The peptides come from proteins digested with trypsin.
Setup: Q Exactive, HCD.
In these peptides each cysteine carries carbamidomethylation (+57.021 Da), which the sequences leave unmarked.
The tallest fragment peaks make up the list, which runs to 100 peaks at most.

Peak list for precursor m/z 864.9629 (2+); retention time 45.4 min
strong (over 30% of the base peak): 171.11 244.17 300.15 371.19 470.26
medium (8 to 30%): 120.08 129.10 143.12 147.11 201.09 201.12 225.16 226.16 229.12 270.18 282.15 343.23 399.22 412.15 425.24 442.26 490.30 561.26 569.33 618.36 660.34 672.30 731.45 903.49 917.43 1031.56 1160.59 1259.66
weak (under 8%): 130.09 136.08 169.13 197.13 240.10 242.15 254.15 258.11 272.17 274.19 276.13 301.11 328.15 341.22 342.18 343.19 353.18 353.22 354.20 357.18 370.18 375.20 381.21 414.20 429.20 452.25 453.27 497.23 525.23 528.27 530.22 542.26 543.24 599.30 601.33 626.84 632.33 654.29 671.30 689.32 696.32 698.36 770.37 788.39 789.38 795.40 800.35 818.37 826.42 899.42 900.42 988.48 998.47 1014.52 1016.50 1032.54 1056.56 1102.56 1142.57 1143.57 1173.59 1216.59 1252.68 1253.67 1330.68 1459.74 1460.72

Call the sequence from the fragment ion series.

The precursor appears at m/z 864.9629 with charge 2+; its neutral mass is 1727.911 Da.

y-ion ladder, read starting at the C-terminus, from H2O plus a proton (19.018):
y1 147.11: +128.09 = K
y2 244.17: +97.06 = P
y3 343.23: +99.06 = V
y4 490.30: +147.07 = F
y5 618.36: +128.06 = Q
y6 731.45: +113.09 = L/I
y8 903.49: +172.04 = possibly D + G
y9 1031.56: +128.07 = Q
y10 1160.59: +129.03 = E
y11 1259.66: +99.07 = V
y12 1330.68: +71.02 = A
y13 1459.74: +129.06 = E
From the final y ion to the whole peptide (MH+): 269.18 = possibly L/I + R

The b ladder begins at 1.007 (a proton) and is read from the N-terminus:
b2 171.11: +170.10 = possibly A + V, or G + L/I
b3 270.18: +99.07 = V
b4 399.22: +129.04 = E
b5 470.26: +71.04 = A
b6 569.33: +99.07 = V
b7 698.36: +129.03 = E
b8 826.42: +128.06 = Q
b10 998.47: +172.05 = possibly D + G

So far the sequence reads (170.10 Da)VEAVEQ(172.05 Da)LQFVPK, with masses in place of the unread parts. L is written for L/I.

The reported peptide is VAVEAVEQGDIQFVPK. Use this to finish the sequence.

170.10: VA, 170.106 by calculation
172.05: GD, 172.048 by calculation
Calculated mass 1727.909 Da; observed 1727.911 Da.

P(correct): 0.99
Matched peaks:
120.08 → F immonium
129.10 → y1-H2O
130.09 → y1-NH3
143.12 → a2
147.11 → y1
169.13 → VP-CO internal
171.11 → b2
197.13 → VP internal
201.09 → EA internal
201.12 → VE-CO internal
226.16 → y2-H2O
229.12 → VE internal
240.10 → EQ-H2O internal
242.15 → IQ internal
244.17 → y2
258.11 → EQ internal
270.18 → b3
276.13 → QF internal
282.15 → AVE-H2O internal
300.15 → AVE internal
301.11 → QGD internal
343.23 → y3
357.18 → VEQ internal
371.19 → AVEA internal
375.20 → QFV internal
381.21 → b4-H2O
399.22 → b4
414.20 → VEQG internal
429.20 → EAVE internal
442.26 → a5
452.25 → y8(2+)
470.26 → b5
490.30 → y4
569.33 → b6
601.33 → y5-NH3
618.36 → y5
698.36 → b7
731.45 → y6
826.42 → b8
903.49 → y8
998.47 → b10
1014.52 → y9-NH3
1031.56 → y9
1142.57 → y10-H2O
1143.57 → y10-NH3
1160.59 → y10
1259.66 → y11
1330.68 → y12
1459.74 → y13